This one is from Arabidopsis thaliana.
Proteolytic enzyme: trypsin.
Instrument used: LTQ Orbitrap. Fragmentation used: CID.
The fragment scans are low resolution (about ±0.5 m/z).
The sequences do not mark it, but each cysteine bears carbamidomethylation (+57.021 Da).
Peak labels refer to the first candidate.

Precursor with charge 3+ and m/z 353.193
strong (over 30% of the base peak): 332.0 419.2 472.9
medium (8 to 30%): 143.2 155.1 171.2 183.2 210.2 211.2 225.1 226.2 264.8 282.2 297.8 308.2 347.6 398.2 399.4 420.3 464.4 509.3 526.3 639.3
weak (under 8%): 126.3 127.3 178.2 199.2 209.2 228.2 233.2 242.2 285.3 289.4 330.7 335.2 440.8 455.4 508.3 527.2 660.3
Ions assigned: 419.2 -> y3 +PM[+15.9949]R, 210.2 -> y3++, 660.3 -> y5 +LQ, 330.7 -> y5++, 399.4 -> y6++ +H, 472.9 -> y7++ +F, 398.2 -> b3 +IFH, 639.3 -> b5 +LQ, 233.2 -> a2, 420.3 -> y3 isotope
Match: IFHLQPM[+15.9949]R [45%] or LFHLQPM[+15.9949]R [45%] or IFHLQP[+15.9949]MR [5%]
Observed mass: 1056.557 Da